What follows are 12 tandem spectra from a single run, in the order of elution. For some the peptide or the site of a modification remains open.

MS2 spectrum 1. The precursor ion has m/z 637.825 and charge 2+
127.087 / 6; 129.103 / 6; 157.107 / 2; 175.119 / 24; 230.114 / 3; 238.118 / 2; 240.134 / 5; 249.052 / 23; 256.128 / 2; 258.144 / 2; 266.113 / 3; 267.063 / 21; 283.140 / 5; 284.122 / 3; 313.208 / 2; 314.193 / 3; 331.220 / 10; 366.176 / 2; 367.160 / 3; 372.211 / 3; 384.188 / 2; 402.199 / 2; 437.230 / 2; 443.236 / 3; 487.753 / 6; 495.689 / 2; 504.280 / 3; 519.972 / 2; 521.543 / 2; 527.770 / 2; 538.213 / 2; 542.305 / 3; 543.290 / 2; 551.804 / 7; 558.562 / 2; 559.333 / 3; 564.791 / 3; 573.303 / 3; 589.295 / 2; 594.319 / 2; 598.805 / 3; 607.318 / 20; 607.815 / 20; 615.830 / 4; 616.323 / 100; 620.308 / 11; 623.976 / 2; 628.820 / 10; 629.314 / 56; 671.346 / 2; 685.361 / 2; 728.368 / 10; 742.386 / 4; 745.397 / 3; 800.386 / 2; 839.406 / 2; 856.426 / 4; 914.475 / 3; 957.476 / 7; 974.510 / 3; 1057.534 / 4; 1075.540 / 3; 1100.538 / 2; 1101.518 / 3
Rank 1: EK[+43.0058]TQGEVERR - moderate, 80%; alternatively [+43.0058]-EKTQGEVERR - very weak, 10%
Localization is not certain.
Fragment matches for the leading candidate: 629.314 precursor-NH3 2+; 175.119 y1; 331.220 y2; 728.368 y6-NH3; 628.820 precursor-H2O 2+; 957.476 y8-NH3; 487.753 y8 2+; 283.140 b2-H2O; 856.426 y7-NH3; 573.303 y9 2+; 974.510 y8; 745.397 y6; 443.236 y3-NH3; 542.305 y4-NH3; 284.122 b2-NH3; 564.791 y9-NH3 2+; 314.193 y2-NH3; 559.333 y4; 384.188 b3-H2O; 313.208 y2-H2O; 671.346 y5-NH3; 437.230 y7 2+; 402.199 b3; 157.107 y1-H2O; 1100.538 b9

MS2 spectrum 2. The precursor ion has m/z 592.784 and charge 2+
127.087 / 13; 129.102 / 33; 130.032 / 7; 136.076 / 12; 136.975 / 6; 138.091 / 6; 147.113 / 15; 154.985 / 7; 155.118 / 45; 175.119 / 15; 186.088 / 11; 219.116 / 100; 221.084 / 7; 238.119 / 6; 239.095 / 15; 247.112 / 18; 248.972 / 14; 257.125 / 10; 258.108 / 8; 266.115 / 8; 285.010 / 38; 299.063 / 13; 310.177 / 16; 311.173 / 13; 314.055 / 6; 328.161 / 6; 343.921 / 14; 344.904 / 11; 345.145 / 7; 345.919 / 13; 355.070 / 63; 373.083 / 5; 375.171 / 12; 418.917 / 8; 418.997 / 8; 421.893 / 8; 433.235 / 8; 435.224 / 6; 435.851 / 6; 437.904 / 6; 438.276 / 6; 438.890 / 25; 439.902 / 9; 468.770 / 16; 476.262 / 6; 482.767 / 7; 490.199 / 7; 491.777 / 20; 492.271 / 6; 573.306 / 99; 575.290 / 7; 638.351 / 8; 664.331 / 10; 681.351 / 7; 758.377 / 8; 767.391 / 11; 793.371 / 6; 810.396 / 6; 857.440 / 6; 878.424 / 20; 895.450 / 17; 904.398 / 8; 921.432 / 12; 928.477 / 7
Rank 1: M[+15.9949]VQEAEK[+43.0058]YK - weak, 50%
Fragment matches: 219.116 a2; 129.102 y1-H2O; 247.112 b2; 310.177 y2; 147.113 y1; 311.173 b3-CH4SO; 921.432 y7-NH3; 136.076 imm(Y); 375.171 b3; 664.331 y5-NH3; 681.351 y5; 810.396 y6; 793.371 y6-NH3

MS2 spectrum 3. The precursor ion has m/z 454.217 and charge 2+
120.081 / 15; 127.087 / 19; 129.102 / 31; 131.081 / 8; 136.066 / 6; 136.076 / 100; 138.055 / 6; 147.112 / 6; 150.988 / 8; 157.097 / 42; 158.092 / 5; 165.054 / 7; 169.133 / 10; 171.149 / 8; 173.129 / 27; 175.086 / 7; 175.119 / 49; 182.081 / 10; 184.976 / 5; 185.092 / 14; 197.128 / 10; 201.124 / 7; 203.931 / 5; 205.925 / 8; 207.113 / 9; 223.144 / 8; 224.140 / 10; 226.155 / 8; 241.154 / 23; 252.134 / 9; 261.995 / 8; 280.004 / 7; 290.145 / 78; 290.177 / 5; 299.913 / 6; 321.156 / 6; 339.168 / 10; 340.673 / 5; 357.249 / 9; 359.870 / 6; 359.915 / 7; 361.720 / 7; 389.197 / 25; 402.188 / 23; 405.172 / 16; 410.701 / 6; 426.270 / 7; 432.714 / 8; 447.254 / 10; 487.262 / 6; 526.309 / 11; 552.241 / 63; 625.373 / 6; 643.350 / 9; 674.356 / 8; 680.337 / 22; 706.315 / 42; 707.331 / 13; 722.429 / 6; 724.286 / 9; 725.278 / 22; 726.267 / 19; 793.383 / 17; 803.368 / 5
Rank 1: [+43.0058]-SPKFDDR - weak, 60%; alternatively SPK[+43.0058]FDDR - very weak, 25%
Localization is not certain.
Fragment matches for the leading candidate: 290.145 y2; 552.241 y4; 175.119 y1; 389.197 y6 2+; 680.337 y5; 405.172 y3; 120.081 imm(F); 339.168 b3-NH3; 252.134 b4 2+; 340.673 y5 2+; 158.092 y1-NH3

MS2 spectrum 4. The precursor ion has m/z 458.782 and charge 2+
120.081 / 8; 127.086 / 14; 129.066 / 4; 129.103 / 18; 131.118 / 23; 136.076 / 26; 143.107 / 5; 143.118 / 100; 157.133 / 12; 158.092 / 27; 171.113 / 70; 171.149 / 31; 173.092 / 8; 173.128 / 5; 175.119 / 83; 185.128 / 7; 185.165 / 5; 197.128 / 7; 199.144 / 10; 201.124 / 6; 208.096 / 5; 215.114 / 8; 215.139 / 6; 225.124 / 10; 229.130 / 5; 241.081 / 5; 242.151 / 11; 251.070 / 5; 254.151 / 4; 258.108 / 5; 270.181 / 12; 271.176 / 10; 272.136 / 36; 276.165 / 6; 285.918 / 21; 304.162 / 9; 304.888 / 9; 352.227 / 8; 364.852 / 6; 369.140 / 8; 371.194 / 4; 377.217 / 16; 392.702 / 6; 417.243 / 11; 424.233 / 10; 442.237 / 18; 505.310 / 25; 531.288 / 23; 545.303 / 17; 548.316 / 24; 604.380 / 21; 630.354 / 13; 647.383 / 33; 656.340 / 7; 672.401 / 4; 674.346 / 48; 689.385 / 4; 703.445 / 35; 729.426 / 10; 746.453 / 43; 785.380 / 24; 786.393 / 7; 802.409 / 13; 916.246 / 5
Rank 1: AVVVK[+43.0058]TTR - strong, 90%
Modified residues: carbamylation on K5
Fragment matches: 143.118 a2; 175.119 y1; 171.113 b2; 746.453 y6; 647.383 y5; 171.149 int. VV-CO; 158.092 y1-NH3; 548.316 y4; 531.288 y4-NH3; 377.217 y3; 630.354 y5-NH3; 270.181 b3; 199.144 int. VV; 271.176 int. VK[+43.0058]; 729.426 y6-NH3; 276.165 y2

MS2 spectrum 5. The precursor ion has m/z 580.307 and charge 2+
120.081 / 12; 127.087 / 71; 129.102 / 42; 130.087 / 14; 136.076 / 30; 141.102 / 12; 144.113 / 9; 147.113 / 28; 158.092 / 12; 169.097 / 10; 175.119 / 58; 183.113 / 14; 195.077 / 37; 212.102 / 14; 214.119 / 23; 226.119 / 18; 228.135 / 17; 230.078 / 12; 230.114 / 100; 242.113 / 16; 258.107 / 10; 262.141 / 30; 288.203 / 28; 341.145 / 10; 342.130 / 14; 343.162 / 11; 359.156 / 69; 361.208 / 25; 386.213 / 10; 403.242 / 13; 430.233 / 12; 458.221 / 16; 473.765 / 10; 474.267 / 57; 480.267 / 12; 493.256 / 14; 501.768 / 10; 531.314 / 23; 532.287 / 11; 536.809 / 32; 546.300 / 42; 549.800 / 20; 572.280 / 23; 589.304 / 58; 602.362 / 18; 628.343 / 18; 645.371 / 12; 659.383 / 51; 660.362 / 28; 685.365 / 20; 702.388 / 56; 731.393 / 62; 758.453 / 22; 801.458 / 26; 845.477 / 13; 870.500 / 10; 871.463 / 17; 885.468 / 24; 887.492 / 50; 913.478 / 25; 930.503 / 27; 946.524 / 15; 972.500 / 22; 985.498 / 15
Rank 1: TQEVLGEK[+43.0058]GR - strong, 85%
Modified residues: carbamylation on K8
Fragment matches: 230.114 b2; 359.156 b3; 589.304 y5; 175.119 y1; 702.388 y6; 930.503 y8; 801.458 y7; 913.478 y8-NH3; 572.280 y5-NH3; 685.365 y6-NH3; 458.221 b4; 985.498 b9; 493.256 b9 2+; 212.102 b2-H2O; 342.130 b3-NH3; 403.242 y3; 430.233 a4; 158.092 y1-NH3; 532.287 y4; 341.145 b3-H2O; 386.213 y3-NH3

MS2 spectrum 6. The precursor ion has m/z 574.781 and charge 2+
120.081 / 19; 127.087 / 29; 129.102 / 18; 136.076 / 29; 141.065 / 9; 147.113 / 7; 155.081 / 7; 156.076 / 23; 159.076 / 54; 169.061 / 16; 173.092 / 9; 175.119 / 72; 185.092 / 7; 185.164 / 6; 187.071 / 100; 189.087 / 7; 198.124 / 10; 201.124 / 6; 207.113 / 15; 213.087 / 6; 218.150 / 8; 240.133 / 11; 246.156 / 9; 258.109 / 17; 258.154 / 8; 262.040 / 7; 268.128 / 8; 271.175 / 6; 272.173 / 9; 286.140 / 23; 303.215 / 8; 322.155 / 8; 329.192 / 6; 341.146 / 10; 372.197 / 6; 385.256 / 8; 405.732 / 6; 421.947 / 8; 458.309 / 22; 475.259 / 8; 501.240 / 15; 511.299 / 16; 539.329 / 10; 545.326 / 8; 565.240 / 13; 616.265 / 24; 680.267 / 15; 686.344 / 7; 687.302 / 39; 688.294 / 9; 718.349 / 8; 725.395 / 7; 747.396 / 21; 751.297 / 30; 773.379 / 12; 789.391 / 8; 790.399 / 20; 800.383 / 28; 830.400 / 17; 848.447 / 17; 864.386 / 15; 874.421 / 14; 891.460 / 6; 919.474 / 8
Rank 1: DAATSDLEK[+43.0058]R - strong, 85%
Modified residues: carbamylation on K9
Fragment matches: 187.071 b2; 175.119 y1; 159.076 a2; 790.399 y6; 258.109 b3; 169.061 b2-H2O; 874.421 y7-NH3; 773.379 y6-NH3; 341.146 b4-H2O; 475.259 y3; 686.344 y5-NH3; 891.460 y7; 329.192 y2-NH3

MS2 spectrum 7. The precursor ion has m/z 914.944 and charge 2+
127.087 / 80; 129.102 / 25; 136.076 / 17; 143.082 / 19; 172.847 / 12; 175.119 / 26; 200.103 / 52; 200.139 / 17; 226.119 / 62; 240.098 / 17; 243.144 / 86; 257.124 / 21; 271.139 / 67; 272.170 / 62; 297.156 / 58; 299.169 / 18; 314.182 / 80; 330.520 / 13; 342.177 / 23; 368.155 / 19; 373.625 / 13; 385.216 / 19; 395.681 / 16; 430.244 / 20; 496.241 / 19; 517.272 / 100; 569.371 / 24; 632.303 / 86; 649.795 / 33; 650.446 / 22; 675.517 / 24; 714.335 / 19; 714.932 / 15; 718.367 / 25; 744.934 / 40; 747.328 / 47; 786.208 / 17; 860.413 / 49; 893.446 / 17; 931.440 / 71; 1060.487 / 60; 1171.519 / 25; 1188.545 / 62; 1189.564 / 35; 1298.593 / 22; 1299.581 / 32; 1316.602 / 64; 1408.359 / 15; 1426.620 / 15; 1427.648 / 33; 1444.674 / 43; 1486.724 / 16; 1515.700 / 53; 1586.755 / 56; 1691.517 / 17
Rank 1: AK[+43.0058]AAQQQEALDDSGTPR - strong, 85%
Modified residues: carbamylation on K2
Fragment matches: 517.272 y5; 632.303 y6; 243.144 b2; 314.182 b3; 931.440 y9; 271.139 int. AAQ; 1316.602 y12; 272.170 y2; 1188.545 y11; 226.119 b2-NH3; 1060.487 y10; 297.156 b3-NH3; 1586.755 y15; 1515.700 y14; 200.103 int. AQ; 860.413 y8; 747.328 y7; 1444.674 y13; 649.795 y12-H2O 2+; 1427.648 y13-NH3; 1299.581 y12-NH3; 175.119 y1; 1171.519 y11-NH3; 1298.593 y12-H2O; 257.124 int. QQ; 430.244 y4; 143.082 int. AA; 714.335 y13-NH3 2+; 385.216 b4

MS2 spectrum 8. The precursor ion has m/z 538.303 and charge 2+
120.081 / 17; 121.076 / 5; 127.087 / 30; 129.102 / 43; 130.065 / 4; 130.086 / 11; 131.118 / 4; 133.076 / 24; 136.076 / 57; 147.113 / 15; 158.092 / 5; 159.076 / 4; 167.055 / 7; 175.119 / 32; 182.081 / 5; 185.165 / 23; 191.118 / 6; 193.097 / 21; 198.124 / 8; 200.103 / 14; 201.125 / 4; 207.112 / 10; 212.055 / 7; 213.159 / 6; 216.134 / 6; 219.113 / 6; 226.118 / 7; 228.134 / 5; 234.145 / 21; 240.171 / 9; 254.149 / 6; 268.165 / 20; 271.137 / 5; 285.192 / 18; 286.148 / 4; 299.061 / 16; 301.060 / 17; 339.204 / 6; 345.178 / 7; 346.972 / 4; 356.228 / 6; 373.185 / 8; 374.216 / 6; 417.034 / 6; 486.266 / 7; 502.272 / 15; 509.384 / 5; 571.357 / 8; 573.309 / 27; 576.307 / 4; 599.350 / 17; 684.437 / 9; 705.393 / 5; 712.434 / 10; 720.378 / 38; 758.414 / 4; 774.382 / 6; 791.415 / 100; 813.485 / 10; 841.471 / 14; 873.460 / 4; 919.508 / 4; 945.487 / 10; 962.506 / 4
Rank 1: IK[+43.0058]AFAQAQR - strong, 90%
Modified residues: carbamylation on K2
Fragment matches: 791.415 y7; 720.378 y6; 175.119 y1; 573.309 y5; 268.165 b2-NH3; 285.192 b2; 120.081 imm(F); 502.272 y4; 945.487 y8-NH3; 486.266 b4-NH3; 339.204 b3-NH3; 356.228 b3; 774.382 y7-NH3; 374.216 y3; 158.092 y1-NH3; 271.137 int. AQA; 286.148 y2-NH3

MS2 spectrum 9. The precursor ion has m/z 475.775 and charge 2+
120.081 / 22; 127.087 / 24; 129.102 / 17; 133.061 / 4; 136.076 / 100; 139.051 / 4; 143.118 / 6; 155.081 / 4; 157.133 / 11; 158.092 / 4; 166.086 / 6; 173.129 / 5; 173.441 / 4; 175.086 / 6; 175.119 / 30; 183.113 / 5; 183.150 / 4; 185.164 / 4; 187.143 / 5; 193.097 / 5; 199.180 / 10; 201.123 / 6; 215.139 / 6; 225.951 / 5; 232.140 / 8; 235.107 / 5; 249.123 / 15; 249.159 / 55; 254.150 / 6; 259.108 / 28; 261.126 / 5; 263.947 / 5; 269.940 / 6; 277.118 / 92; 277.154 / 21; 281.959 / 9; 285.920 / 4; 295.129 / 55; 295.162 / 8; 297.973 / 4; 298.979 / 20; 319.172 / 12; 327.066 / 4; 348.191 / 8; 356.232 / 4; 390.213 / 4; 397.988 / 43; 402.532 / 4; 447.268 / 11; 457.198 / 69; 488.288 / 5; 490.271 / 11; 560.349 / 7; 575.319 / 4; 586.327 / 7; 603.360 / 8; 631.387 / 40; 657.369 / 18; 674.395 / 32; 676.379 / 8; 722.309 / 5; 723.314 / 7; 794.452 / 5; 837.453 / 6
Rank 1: LYALK[+43.0058]SGR - strong, 85%
Modified residues: carbamylation on K5
Fragment matches: 136.076 imm(Y); 249.159 a2; 674.395 y6; 175.119 y1; 277.154 b2; 657.369 y6-NH3; 319.172 y3; 490.271 y4; 232.140 y2; 348.191 b3; 603.360 y5; 586.327 y5-NH3; 837.453 y7; 158.092 y1-NH3

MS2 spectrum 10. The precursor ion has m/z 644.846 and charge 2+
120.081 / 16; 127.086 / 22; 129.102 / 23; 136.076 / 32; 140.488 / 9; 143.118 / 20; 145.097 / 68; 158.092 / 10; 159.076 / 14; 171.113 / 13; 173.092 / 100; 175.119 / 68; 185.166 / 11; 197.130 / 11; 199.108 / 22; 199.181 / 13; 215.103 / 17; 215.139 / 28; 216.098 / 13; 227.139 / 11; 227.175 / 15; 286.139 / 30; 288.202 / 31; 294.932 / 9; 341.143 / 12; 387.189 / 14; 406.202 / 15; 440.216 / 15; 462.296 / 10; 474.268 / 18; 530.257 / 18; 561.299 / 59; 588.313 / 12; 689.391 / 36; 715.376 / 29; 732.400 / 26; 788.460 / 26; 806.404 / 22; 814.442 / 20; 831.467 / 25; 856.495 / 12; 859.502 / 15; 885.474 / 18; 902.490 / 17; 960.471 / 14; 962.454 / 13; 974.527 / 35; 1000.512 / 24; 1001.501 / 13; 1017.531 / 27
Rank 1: TAVDAVK[+43.0058]SGELR - strong, 90%
Modified residues: carbamylation on K7
Fragment matches: 173.092 b2; 175.119 y1; 145.097 a2; 561.299 y5; 288.202 y2; 286.139 int. AVD; 715.376 y6-NH3; 1017.531 y9; 732.400 y6; 831.467 y7; 1000.512 y9-NH3; 814.442 y7-NH3; 143.118 int. AV-CO; 474.268 y4; 885.474 y8-NH3; 215.103 int. VD; 440.216 b5-H2O; 387.189 b4; 171.113 int. AV; 1001.501 b10; 158.092 y1-NH3

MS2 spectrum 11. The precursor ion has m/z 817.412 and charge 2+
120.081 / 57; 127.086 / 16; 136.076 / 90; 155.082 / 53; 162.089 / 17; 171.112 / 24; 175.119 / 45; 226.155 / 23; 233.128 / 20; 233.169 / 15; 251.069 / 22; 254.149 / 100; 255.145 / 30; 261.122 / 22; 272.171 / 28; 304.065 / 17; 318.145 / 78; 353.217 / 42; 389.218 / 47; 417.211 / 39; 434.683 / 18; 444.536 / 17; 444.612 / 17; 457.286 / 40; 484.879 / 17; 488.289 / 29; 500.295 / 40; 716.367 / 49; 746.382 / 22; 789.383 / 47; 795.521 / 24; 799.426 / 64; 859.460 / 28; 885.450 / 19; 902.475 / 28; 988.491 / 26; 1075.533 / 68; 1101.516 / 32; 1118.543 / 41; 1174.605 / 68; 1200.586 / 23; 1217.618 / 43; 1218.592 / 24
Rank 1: YPGVVSEISSDGK[+43.0058]PR - strong, 85%
Modified residues: carbamylation on K13
Fragment matches: 254.149 int. PGV; 136.076 imm(Y); 318.145 b3; 389.218 a4; 789.383 y7; 175.119 y1; 1217.618 y11; 353.217 int. PGVV; 1118.543 y10; 500.295 y4; 417.211 b4; 1101.516 y10-NH3; 255.145 y2-NH3; 272.171 y2; 902.475 y8; 1200.586 y11-NH3; 261.122 b2; 233.128 a2; 885.450 y8-NH3

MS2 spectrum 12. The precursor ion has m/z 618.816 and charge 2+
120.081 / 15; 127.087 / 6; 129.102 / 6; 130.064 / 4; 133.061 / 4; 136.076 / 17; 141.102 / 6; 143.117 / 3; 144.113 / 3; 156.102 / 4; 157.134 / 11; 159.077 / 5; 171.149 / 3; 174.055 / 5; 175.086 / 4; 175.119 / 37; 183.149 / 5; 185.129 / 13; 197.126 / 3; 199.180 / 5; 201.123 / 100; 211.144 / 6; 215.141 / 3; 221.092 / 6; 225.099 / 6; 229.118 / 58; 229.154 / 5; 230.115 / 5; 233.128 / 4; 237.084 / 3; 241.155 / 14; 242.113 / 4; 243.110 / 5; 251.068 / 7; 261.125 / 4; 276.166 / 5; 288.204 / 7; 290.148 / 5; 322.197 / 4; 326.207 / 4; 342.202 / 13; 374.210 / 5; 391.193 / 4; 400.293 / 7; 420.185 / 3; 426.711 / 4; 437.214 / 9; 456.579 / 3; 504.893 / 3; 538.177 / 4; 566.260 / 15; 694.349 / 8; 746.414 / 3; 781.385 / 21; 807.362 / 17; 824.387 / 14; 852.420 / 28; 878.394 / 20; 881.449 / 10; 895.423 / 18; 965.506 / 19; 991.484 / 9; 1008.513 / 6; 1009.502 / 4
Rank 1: unknown

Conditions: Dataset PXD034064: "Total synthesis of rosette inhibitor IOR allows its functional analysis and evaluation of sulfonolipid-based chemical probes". Photoaffinity probe (7.5 µM) labelling with UV crosslinking, then click chemistry to biotin-TAMRA. Streptavidin enrichment with on-bead trypsin/Lys-C digestion, or in-gel digestion. Nano-LC on a 50 cm C18 column, DDA on Q Exactive Plus/HF. Protein cleavage by trypsin.